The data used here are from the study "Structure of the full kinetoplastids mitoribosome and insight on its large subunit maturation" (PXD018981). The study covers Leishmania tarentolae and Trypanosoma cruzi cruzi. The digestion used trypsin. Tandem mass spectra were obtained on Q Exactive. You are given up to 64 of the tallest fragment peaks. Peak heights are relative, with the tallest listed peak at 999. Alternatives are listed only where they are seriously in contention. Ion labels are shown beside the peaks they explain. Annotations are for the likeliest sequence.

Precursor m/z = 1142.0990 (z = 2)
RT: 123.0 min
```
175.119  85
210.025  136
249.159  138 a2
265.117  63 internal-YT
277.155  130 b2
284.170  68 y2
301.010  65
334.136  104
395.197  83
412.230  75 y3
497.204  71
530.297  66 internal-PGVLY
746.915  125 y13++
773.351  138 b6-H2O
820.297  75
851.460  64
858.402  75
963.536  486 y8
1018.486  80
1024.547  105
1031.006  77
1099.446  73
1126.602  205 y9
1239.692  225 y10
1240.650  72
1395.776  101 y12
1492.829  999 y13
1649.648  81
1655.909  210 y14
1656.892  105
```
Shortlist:
#1 LYTSYYPGVLYPNQLVQHK 99%
Mods: none
Elemental formula: C109H159N25O29
Precursor mass error: +4.3 ppm
Share of listed intensity explained: 69%
Backbone bonds with an ion: 9 of 18
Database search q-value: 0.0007
Observed mass: 2282.183 Da
Residues whose order the peaks leave open: L1-Y2, T3-Y5, G8-V9, P12-V16, H18-K19